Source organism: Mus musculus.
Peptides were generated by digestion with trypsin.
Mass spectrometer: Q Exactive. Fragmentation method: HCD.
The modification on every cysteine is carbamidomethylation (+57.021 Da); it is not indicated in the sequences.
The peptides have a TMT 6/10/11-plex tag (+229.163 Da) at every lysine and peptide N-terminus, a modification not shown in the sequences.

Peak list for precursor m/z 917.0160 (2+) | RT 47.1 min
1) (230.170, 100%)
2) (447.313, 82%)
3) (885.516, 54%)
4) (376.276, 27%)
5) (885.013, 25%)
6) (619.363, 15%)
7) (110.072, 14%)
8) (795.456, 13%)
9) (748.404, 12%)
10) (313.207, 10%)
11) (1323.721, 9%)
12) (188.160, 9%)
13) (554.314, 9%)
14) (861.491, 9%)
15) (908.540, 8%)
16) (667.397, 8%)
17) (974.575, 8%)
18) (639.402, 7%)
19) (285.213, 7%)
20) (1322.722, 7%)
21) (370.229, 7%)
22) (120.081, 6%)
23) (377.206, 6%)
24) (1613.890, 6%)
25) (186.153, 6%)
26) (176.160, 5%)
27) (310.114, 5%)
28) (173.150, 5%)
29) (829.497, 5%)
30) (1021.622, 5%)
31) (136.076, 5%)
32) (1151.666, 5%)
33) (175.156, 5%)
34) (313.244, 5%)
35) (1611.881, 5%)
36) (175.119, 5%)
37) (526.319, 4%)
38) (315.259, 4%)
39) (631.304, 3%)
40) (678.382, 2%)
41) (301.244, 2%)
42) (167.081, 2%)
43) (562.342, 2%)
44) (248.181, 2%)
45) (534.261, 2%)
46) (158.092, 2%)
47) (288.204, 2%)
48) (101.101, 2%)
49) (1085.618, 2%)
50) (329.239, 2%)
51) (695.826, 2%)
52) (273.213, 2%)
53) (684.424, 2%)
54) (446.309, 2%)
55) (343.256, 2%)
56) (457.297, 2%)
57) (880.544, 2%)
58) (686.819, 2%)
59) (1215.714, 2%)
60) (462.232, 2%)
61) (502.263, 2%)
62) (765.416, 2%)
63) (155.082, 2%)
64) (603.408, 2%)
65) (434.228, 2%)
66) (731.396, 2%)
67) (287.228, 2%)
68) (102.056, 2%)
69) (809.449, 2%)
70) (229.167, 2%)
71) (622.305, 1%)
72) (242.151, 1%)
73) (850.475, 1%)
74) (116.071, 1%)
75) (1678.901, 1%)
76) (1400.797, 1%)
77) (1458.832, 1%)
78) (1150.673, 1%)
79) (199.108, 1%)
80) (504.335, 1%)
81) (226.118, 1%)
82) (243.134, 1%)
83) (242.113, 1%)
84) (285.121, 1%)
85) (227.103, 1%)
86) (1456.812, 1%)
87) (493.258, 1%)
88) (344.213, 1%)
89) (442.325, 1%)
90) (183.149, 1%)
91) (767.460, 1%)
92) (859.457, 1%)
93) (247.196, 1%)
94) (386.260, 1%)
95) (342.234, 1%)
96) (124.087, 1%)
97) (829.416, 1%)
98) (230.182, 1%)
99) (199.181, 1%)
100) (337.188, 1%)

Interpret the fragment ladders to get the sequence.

The neutral mass is 1832.017 Da for the 2+ precursor at m/z 917.0160.

y ladder from the C-terminus, baseline water + proton = 19.018:
y1 376.276: +357.258 = K(+229.16)
y2 447.313: +71.037 = A
y3 562.342: +115.029 = D
y4 619.363: +57.021 = G
y5 748.404: +129.041 = E
y6 861.491: +113.087 = L/I
y7 974.575: +113.084 = L/I
y9 1215.714: +241.139 = maybe L/I + Q; order not shown
y? 1456.812: +241.098 = a stretch that the mass alone does not identify
From the last y ion up to MH+: 376.21 = M(+15.99) with the terminal +229.16

b ions read from the N-terminal end; the starting point is a proton (1.007):
b1 377.206: +376.199 = M(+15.99) with the terminal +229.16
b2 434.228: +57.022 = G
b? 731.396: +297.168 = a stretch that the mass alone does not identify
b? 859.457: +128.061 = Q
b? 1085.618: +226.161 = maybe L/I + L/I

From b 434.228, y 1215.714 and the neutral mass: 184.09 = maybe P + S; order not shown
From b 731.396, y 1215.714 and the neutral mass: 113.08 = L/I

So far the sequence reads M[+15.9949]G[184.09]LQLLEGDAK, with masses in place of the unread parts. Mass does not tell L from I, so L stands for either.

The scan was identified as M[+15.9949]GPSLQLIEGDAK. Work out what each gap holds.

184.09 Da is PS, whose residues add up to 184.085.
Calculated mass 1832.012 Da; observed 1832.017 Da.

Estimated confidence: 0.99
Interpreted peaks:
102.06  imm(E)
230.17  intact tag
242.11  internal GPS
370.23  b2-CH4SO
376.28  y1
377.21  b1
434.23  b2
447.31  y2
554.31  b4-CH4SO
562.34  y3
619.36  y4
667.40  b5-CH4SO
731.40  b5
748.40  y5
795.46  b6-CH4SO
859.46  b6
861.49  y6
885.01  p-CH4SO^2
885.52  p-CH4SO^2 13C
908.54  b7-CH4SO
974.58  y7
1021.62  b8-CH4SO
1085.62  b8
1150.67  b9-CH4SO
1215.71  y9
1322.72  b11-CH4SO
1323.72  b11-CH4SO 13C
1456.81  y12